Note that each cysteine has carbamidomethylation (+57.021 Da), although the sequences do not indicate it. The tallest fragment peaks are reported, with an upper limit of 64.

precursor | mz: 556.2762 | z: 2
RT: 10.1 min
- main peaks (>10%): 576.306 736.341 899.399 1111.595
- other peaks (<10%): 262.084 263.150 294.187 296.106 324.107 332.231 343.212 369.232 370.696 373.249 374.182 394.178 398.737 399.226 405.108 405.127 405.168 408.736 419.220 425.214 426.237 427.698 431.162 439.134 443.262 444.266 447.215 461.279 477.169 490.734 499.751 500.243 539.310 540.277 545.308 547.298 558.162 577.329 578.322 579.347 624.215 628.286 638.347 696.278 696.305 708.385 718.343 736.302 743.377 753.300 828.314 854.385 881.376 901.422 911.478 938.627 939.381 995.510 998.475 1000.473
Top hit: LVYCDEKGK (prob. 0.99)
Error: -0.1 ppm
Backbone bonds with an ion: 6 of 8
Precursor neutral mass: 1110.538 Da
Peak identities: 332.231 [y3]; 439.134 [internal-YCD]; 443.262 [y4-H2O]; 461.279 [y4]; 490.734 [y8-H2O++]; 576.306 [y5]; 736.341 [y6]; 899.399 [y7]; 998.475 [y8]

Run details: This one is from Arabidopsis thaliana. Sample conditions: material: seedlings; time: 10 days; extract: anti-GFP immunoprecipitation. The proteins underwent trypsin digestion. Tandem mass spectra were obtained on timsTOF Pro by means of CID fragmentation.